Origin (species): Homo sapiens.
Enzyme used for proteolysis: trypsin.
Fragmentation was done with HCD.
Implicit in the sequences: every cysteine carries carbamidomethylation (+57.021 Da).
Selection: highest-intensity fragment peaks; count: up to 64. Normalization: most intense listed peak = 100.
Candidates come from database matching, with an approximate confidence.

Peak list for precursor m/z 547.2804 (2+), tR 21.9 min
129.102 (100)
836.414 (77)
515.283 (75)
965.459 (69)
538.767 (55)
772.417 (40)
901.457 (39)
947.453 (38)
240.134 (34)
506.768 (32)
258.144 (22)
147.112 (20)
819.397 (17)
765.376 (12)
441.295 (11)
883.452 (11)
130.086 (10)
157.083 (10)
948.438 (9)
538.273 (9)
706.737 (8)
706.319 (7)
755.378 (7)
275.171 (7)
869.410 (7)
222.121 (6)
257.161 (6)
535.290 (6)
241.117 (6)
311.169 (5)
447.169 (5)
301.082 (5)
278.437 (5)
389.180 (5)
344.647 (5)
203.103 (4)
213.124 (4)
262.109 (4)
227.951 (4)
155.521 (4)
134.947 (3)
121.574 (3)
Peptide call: KEATEM[Oxidation]LQK
Estimated confidence: almost certain, 99%
Runners-up: none in contention
Formula: C45H80N12O17S
Precursor error: -2.1 ppm
Explained intensity: 84%
Cleavages seen: 7 of 8
Protein match: Signal-transducing adaptor protein 1 (STAP1, Q9ULZ2)
Position in protein: 185-193
Taxon: Homo sapiens
Assigned peaks: 129.102 [y1-H2O], 130.086 [y1-NH3], 147.112 [y1], 240.134 [b2-H2O], 241.117 [b2-NH3], 257.161 [y2-H2O], 258.144 [b2], 275.171 [y2], 311.169 [b3-H2O], 344.647 [b6-H2O++], 515.283 [parent-CH4SO++], 535.290 [y4], 538.273 [parent-H2O++], 538.767 [parent-NH3++], 706.319 [b6], 765.376 [y6], 772.417 [y7-CH4SO], 819.397 [b7], 836.414 [y7], 883.452 [b8-CH4SO], 901.457 [y8-CH4SO], 947.453 [b8], 948.438 [y8-NH3], 965.459 [y8]